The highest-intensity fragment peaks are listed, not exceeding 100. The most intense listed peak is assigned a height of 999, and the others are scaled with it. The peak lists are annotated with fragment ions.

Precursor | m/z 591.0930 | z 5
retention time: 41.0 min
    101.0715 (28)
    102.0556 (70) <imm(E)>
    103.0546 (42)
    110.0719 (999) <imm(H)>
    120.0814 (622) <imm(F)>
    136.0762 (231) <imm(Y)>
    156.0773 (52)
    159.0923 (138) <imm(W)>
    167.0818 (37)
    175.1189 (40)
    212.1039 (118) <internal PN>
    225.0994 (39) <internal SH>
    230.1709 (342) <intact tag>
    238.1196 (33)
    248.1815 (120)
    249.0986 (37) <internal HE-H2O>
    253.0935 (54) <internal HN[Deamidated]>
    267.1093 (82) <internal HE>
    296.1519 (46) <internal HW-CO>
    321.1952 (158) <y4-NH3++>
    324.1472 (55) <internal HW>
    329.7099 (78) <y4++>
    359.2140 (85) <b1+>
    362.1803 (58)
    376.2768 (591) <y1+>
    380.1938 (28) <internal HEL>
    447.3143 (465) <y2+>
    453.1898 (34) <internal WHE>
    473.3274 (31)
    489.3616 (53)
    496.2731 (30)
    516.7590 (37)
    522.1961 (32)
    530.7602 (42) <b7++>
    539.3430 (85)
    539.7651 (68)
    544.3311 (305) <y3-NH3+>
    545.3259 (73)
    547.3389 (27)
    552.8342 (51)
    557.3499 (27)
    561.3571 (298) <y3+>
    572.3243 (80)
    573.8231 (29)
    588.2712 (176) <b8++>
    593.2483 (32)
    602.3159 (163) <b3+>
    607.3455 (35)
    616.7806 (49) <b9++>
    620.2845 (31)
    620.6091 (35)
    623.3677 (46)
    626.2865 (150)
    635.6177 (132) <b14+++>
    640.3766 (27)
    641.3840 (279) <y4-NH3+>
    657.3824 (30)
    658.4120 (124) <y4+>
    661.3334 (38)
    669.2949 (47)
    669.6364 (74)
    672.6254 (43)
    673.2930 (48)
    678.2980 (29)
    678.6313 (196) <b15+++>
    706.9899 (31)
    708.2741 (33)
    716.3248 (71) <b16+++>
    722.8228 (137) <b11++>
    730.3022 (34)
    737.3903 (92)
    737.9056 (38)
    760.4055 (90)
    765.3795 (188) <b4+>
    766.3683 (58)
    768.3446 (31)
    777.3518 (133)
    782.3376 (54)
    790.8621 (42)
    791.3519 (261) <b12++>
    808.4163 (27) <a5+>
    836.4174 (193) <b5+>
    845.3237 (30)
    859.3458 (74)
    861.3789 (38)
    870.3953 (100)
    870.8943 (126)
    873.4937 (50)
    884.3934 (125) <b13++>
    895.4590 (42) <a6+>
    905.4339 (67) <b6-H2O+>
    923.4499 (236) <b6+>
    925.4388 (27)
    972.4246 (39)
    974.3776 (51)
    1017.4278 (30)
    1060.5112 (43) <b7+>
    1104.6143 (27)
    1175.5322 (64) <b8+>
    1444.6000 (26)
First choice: [TMT6plex]-EWGYASHN[Deamidated]GPDHWHELFPNAK[TMT6plex]
Probability correct: 99%
PTMs: a TMT 6/10/11-plex tag on the N-terminus, deamidation on N8 and a TMT 6/10/11-plex tag on K21
Formula: C131[13C]8H189N33[15N]2O37
Theoretical neutral mass: 2950.4193 Da
Error: +3.2 ppm
Matched intensity: 72%
Organism: Homo sapiens
Precursor neutral mass: 2950.429 Da

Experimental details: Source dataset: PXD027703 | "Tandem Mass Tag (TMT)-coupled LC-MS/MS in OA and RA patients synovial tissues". This one is from Homo sapiens. The sample: run type: fraction series; material: synovial tissue; mixed groups: rheumatoid arthritis pools and osteoarthritis pools; extract: high pH reversed-phase peptide fraction. The protein sample was treated with trypsin for digestion. These are HCD spectra acquired on Q Exactive.